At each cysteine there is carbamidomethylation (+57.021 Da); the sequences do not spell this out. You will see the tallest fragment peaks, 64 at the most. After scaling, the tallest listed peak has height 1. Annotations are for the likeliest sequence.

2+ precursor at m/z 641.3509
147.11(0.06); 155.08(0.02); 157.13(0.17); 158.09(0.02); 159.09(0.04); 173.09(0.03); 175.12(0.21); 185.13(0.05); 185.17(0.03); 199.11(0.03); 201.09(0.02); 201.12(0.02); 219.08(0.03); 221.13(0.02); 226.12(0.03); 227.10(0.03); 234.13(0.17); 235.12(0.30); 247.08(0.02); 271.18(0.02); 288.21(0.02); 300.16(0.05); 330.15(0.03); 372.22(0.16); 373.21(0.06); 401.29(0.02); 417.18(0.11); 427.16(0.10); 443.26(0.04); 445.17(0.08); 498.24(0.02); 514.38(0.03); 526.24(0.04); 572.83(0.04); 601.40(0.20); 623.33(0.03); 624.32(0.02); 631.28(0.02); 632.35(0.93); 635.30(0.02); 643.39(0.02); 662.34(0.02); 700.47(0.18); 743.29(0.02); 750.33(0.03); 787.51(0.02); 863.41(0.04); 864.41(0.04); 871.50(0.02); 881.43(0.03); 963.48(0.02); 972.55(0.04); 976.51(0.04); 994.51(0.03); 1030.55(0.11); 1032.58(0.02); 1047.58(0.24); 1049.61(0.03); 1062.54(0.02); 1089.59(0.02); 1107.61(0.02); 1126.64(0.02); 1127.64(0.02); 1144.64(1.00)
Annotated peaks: {"y1": 175.12, "y2": 288.21, "y3": 401.29, "y4": 514.38, "y5": 601.40, "y6": 700.47, "y7": 787.51, "y9": 1047.58, "y10": 1144.64, "y10(2+)": 572.83, "b2": 235.12, "b8": 881.43, "b9": 994.51, "y1-NH3": 158.09, "y2-NH3": 271.18, "y9-NH3": 1030.55, "y10-H2O": 1126.64, "b7-H2O": 750.33, "b8-H2O": 863.41, "precursor-H2O(2+)": 632.35, "internal SL": 201.12, "internal PD(-h2o)YS": 445.17, "internal PD(-h2o)YSVS": 631.28, "b8-H2O M+1": 864.41, "y10-H2O M+1": 1127.64}
Assignment: HPD(-h2o)YSVSLLLR
Match confidence: very likely, 85%
Modified residues: dehydration on D3; Calculated mass: 1280.6877 Da; Mass error: -0.4 ppm; Intensity explained: 69%; Species: Mus musculus; Precursor neutral mass: 1280.687 Da

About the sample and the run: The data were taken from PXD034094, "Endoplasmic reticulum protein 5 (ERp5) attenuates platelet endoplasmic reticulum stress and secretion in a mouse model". Organism: Mus musculus. The study asks how loss of the intracellular protein disulphide isomerase ERp5 (Pdia6) affects platelet ER stress and secretion, using mice with a platelet-specific ERp5 knockout (Pf4Cre+/ERp5fl/fl) and wild-type controls. Platelet lysates and thrombin-activated releasates were profiled by label-free proteomics. Recorded for this sample: genotype: wild type; material: platelet releasate; treatment: thrombin 0.5 U/ml; time: 5 min; sex: male. Proteolysis was carried out with trypsin. Instrument = Q Exactive HF; fragmentation = HCD.